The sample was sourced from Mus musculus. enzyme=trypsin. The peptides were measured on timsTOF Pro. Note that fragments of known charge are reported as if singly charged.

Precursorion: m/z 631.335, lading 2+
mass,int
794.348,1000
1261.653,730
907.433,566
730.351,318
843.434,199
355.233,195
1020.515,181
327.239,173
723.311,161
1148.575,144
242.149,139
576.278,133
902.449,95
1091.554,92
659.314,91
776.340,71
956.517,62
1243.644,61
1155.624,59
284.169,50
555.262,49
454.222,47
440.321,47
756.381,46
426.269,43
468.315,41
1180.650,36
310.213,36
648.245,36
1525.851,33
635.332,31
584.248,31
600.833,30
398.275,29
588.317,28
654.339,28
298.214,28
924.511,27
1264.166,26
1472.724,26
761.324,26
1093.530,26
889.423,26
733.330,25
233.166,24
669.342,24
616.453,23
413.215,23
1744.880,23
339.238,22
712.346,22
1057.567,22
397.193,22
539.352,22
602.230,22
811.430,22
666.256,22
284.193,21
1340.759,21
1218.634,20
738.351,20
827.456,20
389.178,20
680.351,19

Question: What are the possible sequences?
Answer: LGALIAM(ox)YEHK
Chance of being right: 99%
Other possibilities: none

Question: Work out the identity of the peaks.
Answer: y2+ 284.169, y3+ 413.215, y4+ 576.278, y5+ 723.311, y6+ 794.348, y7+ 907.433, y7++ 454.222, y8+ 1020.515, y9+ 1091.554, y10+ 1148.575, b3+ 242.149, b4+ 355.233, b5+ 468.315, b6+ 539.352, y5-CH4SO+ 659.314, y6-CH4SO+ 730.351, y6-H2O+ 776.340, y7-CH4SO+ 843.434, y7-H2O+ 889.423, y8-CH4SO+ 956.517, a4+ 327.239, a5+ 440.321, parent+ 1261.653, int ALI 298.214

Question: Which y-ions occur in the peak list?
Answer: y2, y3, y4, y5, y6, y7, y8, y9 and y10.

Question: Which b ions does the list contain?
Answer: b3, b4, b5 and b6.

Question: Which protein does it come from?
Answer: Glucose-6-phosphate isomerase (Gpi, P06745), residues 487 to 497.

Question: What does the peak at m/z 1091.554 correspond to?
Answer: The peak at m/z 1091.554 is assigned to y9+, which represents the last 9 residues (ALIAMYEHK), charge 1+.